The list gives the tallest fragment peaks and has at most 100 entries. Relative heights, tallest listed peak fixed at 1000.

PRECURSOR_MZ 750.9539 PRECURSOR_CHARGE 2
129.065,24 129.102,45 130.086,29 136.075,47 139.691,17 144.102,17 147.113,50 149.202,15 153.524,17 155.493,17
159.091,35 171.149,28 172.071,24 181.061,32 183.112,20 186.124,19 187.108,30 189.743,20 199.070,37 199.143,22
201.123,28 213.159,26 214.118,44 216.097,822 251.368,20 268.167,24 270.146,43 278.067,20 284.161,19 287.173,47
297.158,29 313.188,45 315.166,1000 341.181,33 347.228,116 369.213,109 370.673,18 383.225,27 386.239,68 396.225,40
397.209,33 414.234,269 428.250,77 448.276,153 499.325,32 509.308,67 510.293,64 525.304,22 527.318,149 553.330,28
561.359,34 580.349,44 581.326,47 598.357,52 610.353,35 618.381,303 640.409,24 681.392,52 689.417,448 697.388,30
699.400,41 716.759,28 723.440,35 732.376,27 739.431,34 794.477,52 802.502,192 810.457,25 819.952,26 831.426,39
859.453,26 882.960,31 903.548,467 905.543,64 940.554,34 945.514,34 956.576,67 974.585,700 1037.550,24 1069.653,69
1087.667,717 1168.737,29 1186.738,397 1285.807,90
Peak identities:
147.113: y1
347.228: y3
448.276: y4
561.359: y5
618.381: y6
689.417: y7
802.502: y8
903.548: y9
974.585: y10
1087.667: y11
1186.738: y12
1285.807: y13
216.097: b2
315.166: b3
414.234: b4
527.318: b5
598.357: b6
699.400: b7
129.102: y1-H2O
130.086: y1-NH3
956.576: y10-H2O
1069.653: y11-H2O
1168.737: y12-H2O
199.070: b2-NH3
297.158: b3-H2O
396.225: b4-H2O
397.209: b4-NH3
509.308: b5-H2O
510.293: b5-NH3
580.349: b6-H2O
581.326: b6-NH3
681.392: b7-H2O
794.477: b8-H2O
287.173: a3
386.239: a4
499.325: a5
129.065: internal AG
171.149: internal VV-CO
183.112: internal SL-H2O
186.124: internal NV-CO
199.143: internal VV
201.123: internal SL
213.159: internal VL
214.118: internal NV
313.188: internal NVV
Putative peptide: TNVVLATLAGLTSLK (prob. 99%)
Calculated monoisotopic mass: 1499.8923 Da; Intensity explained: 85%; Cleavages seen: 12 of 14; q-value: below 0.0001; Residues the ladder does not order: T1-N2, S13-L14

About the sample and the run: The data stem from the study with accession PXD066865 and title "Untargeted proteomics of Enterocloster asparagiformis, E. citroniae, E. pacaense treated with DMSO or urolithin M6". Recorded for this sample: material: cell lysate; treatment: vehicle (DMSO); time: 4 h. The digest was prepared with trypsin. The experiment used Orbitrap Fusion as its mass spectrometer.